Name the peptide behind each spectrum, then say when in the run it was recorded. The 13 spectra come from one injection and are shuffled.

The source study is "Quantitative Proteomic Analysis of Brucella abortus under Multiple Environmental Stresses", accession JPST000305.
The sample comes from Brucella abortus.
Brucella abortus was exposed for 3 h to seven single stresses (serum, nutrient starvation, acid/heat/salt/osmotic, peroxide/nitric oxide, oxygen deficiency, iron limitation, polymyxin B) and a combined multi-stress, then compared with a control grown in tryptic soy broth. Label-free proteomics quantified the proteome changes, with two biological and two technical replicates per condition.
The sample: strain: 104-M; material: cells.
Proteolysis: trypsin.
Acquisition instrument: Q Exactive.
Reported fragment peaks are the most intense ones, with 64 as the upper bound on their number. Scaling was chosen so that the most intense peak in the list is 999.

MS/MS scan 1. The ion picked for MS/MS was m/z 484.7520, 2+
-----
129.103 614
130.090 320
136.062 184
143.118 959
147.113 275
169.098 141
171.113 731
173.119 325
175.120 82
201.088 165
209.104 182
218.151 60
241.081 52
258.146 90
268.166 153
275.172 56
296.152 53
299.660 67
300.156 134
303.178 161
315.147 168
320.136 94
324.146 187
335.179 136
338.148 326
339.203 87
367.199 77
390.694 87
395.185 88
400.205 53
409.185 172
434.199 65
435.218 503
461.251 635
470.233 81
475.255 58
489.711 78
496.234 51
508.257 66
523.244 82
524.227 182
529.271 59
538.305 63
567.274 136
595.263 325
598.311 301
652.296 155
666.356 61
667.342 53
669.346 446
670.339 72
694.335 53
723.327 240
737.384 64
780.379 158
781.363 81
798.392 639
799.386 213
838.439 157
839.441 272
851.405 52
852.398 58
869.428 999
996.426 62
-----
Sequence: VAEAHWQK (confident)
Fragment matches:
129.103	y1-H2O
143.118	a2
147.113	y1
171.113	b2
201.088	int AE
209.104	int AH
258.146	y2-NH3
275.172	y2
296.152	int HW-CO
299.660	y4++
300.156	b3
315.147	int WQ
320.136	int EAH-H2O
324.146	int HW
335.179	y5++
338.148	int EAH
390.694	y6-H2O++
395.185	int AHW
409.185	int AEAH
435.218	y7++
461.251	y3
508.257	b5
523.244	int AHWQ
524.227	int EAHW
598.311	y4
669.346	y5
694.335	b6
780.379	y6-H2O
781.363	y6-NH3
798.392	y6
852.398	y7-NH3
869.428	y7
tR = 16.3 min

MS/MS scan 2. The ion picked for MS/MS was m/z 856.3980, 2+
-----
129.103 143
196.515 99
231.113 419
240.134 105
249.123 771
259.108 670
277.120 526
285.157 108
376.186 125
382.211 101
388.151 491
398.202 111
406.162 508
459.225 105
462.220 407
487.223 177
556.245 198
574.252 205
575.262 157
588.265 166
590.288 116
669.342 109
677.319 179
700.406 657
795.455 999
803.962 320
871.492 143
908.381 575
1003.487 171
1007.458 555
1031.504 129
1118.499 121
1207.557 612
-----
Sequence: EFEVSLVC(+57.02)ASQKEDA (confident)
Fragment matches:
249.123	a2
259.108	b2-H2O
277.120	b2
376.186	int FEV
388.151	b3-H2O
406.162	b3
462.220	y4
487.223	b4-H2O
574.252	b5-H2O
590.288	y5
677.319	y6
908.381	y8
1007.458	y9
1207.557	y11
tR = 51.3 min

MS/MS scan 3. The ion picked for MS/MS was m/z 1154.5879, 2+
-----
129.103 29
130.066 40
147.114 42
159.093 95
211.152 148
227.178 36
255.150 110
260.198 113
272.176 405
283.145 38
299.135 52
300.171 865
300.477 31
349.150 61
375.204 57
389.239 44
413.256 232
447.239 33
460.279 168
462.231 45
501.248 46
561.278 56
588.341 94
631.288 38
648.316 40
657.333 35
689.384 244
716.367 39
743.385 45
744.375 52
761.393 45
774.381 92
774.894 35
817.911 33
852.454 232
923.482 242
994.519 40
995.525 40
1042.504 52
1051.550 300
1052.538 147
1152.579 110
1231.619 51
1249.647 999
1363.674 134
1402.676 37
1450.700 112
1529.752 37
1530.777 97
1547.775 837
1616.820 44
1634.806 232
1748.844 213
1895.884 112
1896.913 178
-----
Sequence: WLIFNSPSNPTGAAYTQAELK (confident)
Fragment matches:
129.103	y1-H2O
147.114	y1
159.093	W immonium
227.178	int LI
260.198	y2
272.176	a2
299.135	int NSP
300.171	b2
349.150	int FNS
375.204	int IFN
389.239	y3
413.256	b3
460.279	y4
588.341	y5
657.333	b5-NH3
689.384	y6
743.385	b6-H2O
744.375	b6-NH3
761.393	b6
774.381	y15++
817.911	y16++
852.454	y7
923.482	y8
994.519	y9
995.525	y9 M+1
1042.504	b9-NH3
1051.550	y10
1052.538	y20-H2O++
1152.579	y11
1231.619	y12-H2O
1249.647	y12
1363.674	y13
1450.700	y14
1529.752	y15-H2O
1547.775	y15
1616.820	y16-H2O
1634.806	y16
1748.844	y17
1895.884	y18
tR = 67.5 min

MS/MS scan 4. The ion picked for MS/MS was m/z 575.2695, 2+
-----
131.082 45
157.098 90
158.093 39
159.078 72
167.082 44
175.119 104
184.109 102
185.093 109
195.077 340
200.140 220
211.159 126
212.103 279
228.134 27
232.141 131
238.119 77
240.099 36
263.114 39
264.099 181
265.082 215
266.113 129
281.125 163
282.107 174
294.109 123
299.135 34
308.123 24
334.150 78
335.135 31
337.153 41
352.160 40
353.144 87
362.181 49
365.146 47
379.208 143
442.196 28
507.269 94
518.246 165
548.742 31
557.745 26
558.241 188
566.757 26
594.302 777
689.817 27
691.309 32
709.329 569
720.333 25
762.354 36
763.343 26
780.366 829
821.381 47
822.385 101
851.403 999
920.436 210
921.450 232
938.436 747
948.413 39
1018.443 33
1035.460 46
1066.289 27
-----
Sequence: NPSAADSQFGR (confident)
Fragment matches:
131.082	int SA-CO
157.098	int PS-CO
158.093	y1-NH3
159.078	int SA
167.082	int PS-H2O
175.119	y1
184.109	a2
185.093	int PS
195.077	b2-NH3
212.103	b2
232.141	y2
281.125	b3-H2O
282.107	b3-NH3
299.135	b3
352.160	b4-H2O
353.144	b4-NH3
362.181	y3-NH3
379.208	y3
442.196	int PSAAD
507.269	y4
518.246	y10++
566.757	precursor-NH3++
594.302	y5
709.329	y6
762.354	y7-H2O
763.343	y7-NH3
780.366	y7
851.403	y8
938.436	y9
tR = 21.6 min

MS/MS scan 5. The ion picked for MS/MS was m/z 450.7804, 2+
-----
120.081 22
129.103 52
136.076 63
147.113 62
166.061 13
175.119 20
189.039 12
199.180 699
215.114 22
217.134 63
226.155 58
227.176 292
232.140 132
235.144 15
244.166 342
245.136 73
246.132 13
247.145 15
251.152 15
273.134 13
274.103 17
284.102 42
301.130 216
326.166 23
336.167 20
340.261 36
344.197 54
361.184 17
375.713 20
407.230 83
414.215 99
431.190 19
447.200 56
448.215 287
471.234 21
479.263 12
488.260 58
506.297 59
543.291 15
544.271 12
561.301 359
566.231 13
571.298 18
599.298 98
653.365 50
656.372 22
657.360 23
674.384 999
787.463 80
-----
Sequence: LILLSEGR (confident)
Fragment matches:
175.119	y1
199.180	a2
215.114	y2-NH3
227.176	b2
232.140	y2
274.103	int SEG
340.261	b3
361.184	y3
431.190	y4-NH3
448.215	y4
543.291	y5-H2O
544.271	y5-NH3
561.301	y5
656.372	y6-H2O
657.360	y6-NH3
674.384	y6
787.463	y7
Probably co-isolated: YHIGQPFVYPK/3 at m/z 450.24, with y1 147.113, y2 244.166, b2 301.130, y3 407.230, b3 414.215, b4 471.234, y4 506.297, b5 599.298, y5 653.365
tR = 45.9 min

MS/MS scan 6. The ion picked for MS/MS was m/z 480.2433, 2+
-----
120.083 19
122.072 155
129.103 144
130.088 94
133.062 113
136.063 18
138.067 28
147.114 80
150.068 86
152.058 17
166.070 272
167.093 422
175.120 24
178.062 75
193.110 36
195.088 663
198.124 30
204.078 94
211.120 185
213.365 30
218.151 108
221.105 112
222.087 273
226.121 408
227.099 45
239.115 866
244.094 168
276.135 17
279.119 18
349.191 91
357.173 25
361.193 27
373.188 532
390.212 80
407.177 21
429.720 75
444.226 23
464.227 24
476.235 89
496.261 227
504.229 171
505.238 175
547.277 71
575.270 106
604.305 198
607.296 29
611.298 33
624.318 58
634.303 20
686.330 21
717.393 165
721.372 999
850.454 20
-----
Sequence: THPQFMAK (confident)
Fragment matches:
120.083	F immonium
129.103	y1-H2O
130.088	y1-NH3
147.114	y1
211.120	a2
218.151	y2
221.105	b2-H2O
239.115	b2
349.191	y3
361.193	y6++
373.188	int PQF
407.177	int QFM
429.720	y7++
464.227	b4
496.261	y4
504.229	int PQFM
575.270	int PQFMA
607.296	y5-NH3
611.298	b5
624.318	y5
721.372	y6
tR = 18.9 min

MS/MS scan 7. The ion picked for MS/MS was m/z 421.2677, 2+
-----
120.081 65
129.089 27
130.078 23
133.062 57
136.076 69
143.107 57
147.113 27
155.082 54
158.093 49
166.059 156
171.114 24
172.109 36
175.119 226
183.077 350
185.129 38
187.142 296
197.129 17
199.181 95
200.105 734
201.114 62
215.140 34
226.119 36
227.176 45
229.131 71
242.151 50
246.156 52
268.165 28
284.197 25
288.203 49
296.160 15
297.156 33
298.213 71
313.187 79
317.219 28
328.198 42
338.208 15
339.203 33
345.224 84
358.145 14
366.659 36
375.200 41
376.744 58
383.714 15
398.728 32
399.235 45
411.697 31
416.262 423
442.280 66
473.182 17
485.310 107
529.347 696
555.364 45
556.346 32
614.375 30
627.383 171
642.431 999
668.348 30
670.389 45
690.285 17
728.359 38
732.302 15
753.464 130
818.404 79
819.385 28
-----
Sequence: AQIIAVAR (confident)
Fragment matches:
158.093	y1-NH3
171.114	int AV
172.109	a2
175.119	y1
183.077	b2-NH3
185.129	int IA
199.181	int II-CO
200.105	b2
227.176	int II
229.131	y2-NH3
242.151	int QI
246.156	y2
284.197	int IAV
296.160	b3-NH3
298.213	int IIA
313.187	b3
328.198	y3-NH3
345.224	y3
399.235	y4-NH3
416.262	y4
529.347	y5
642.431	y6
753.464	y7-NH3
tR = 31.4 min

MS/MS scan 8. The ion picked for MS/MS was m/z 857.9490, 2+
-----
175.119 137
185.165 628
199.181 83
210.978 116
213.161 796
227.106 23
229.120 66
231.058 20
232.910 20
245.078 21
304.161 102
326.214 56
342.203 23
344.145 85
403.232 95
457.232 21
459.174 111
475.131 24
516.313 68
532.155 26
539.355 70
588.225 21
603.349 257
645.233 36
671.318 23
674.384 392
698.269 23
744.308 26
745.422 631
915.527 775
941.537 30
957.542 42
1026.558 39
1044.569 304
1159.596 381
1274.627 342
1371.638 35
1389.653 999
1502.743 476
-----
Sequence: VLIDDDEGLAASLVER (confident)
Fragment matches:
175.119	y1
185.165	a2
213.161	b2
229.120	int ID
245.078	int DE
304.161	y2
342.203	int LID
344.145	int IDD
403.232	y3
457.232	int LIDD
459.174	int IDDD
475.131	int DDDE
516.313	y4
603.349	y5
671.318	b6
674.384	y6
745.422	y7
915.527	y9
1026.558	y10-H2O
1044.569	y10
1159.596	y11
1274.627	y12
1371.638	y13-H2O
1389.653	y13
1502.743	y14
tR = 62.6 min

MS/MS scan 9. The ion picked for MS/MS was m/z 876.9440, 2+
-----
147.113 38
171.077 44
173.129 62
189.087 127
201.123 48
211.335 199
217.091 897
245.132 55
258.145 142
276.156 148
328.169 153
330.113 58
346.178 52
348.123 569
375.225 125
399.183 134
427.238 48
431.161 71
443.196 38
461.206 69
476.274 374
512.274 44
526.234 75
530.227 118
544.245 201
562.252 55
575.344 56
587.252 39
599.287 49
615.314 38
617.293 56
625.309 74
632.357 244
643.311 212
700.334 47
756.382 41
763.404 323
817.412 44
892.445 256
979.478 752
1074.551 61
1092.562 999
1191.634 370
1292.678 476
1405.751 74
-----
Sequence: SEMLTVLSEMGVTVEK (confident)
Fragment matches:
147.113	y1
173.129	int TV-CO
189.087	a2
201.123	int TV
245.132	int ML
258.145	y2-H2O
276.156	y2
328.169	int MLT-H2O
330.113	b3-H2O
346.178	int MLT
348.123	b3
375.225	y3
443.196	b4-H2O
461.206	b4
476.274	y4
544.245	b5-H2O
562.252	b5
575.344	y5
632.357	y6
643.311	b6-H2O
763.404	y7
892.445	y8
979.478	y9
1074.551	y10-H2O
1092.562	y10
1191.634	y11
1292.678	y12
1405.751	y13
tR = 72.4 min

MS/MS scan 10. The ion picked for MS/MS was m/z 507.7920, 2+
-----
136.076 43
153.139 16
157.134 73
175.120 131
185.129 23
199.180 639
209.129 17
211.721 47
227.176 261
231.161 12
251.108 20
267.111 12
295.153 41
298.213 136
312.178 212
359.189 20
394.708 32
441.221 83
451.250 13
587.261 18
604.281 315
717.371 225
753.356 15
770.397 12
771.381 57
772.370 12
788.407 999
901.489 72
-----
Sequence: LIALYEHR (confident)
Fragment matches:
136.076	Y immonium
157.134	int IA-CO
175.120	y1
185.129	int IA
199.180	a2
227.176	b2
267.111	int EH
295.153	y2-NH3
298.213	b3
312.178	y2
359.189	y5++
394.708	y6++
441.221	y3
451.250	y7++
587.261	y4-NH3
604.281	y4
717.371	y5
770.397	y6-H2O
771.381	y6-NH3
788.407	y6
901.489	y7
tR = 35.5 min

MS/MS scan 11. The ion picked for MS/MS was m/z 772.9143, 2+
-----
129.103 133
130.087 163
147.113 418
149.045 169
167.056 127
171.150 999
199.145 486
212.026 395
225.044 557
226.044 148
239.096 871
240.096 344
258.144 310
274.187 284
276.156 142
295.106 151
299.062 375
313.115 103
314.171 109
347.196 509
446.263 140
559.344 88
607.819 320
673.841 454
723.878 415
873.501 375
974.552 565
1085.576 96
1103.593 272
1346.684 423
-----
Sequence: VVDQETGKEIVAEK (confident)
Fragment matches:
129.103	y1-H2O
130.087	y1-NH3
147.113	y1
171.150	a2
199.145	b2
258.144	y2-H2O
276.156	y2
314.171	b3
347.196	y3
446.263	y4
559.344	y5
607.819	y11-NH3++
673.841	y12++
873.501	y8
974.552	y9
1085.576	y10-H2O
1103.593	y10
1346.684	y12
tR = 25.7 min

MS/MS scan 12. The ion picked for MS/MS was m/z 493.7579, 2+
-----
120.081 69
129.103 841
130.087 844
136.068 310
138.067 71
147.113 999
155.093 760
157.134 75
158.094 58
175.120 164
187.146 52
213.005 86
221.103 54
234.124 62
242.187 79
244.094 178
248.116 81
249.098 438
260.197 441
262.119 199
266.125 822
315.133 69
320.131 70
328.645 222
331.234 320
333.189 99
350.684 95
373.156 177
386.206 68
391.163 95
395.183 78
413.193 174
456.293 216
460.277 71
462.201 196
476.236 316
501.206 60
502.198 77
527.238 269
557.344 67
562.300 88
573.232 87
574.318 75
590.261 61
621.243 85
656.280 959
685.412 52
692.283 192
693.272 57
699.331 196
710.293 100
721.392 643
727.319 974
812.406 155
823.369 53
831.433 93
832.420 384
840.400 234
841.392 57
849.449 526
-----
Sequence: HQFNEALK (confident)
Fragment matches:
120.081	F immonium
129.103	y1-H2O
130.087	y1-NH3
147.113	y1
234.124	int FN-CO
242.187	y2-H2O
244.094	int NE
248.116	b2-H2O
249.098	b2-NH3
260.197	y2
262.119	int FN
266.125	b2
315.133	int NEA
320.131	b5-NH3++
328.645	b5++
331.234	y3
391.163	int FNE
395.183	b3-H2O
413.193	b3
460.277	y4
462.201	int FNEA
527.238	b4
574.318	y5
656.280	b5
710.293	b6-NH3
721.392	y6
727.319	b6
812.406	a7
823.369	b7-NH3
831.433	y7-H2O
832.420	y7-NH3
840.400	b7
849.449	y7
tR = 20.0 min

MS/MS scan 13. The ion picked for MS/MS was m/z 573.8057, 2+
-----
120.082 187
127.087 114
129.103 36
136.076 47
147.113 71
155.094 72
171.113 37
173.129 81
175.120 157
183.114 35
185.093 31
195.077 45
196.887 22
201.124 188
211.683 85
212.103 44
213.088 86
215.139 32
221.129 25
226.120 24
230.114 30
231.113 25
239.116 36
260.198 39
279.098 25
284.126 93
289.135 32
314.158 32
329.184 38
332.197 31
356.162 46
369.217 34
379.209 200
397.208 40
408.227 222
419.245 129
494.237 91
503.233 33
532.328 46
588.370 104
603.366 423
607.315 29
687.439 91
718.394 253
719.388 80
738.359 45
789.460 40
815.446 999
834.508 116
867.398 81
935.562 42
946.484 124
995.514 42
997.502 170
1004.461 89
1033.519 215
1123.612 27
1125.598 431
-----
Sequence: LSMPDAIIMR (confident)
Fragment matches:
173.129	a2
175.120	y1
183.114	b2-H2O
185.093	int PD-CO
201.124	b2
213.088	int PD
284.126	int PDA
289.135	y2-NH3
314.158	b3-H2O
397.208	int PDAI
408.227	y7++
419.245	y3
532.328	y4
603.366	y5
718.394	y6
815.446	y7
946.484	y8
1033.519	y9
Probably co-isolated: GPQFIAVHEMLDGFR/3 at m/z 572.96, with y3 379.209, y4 494.237, y6 738.359, y8 1004.461
tR = 58.2 min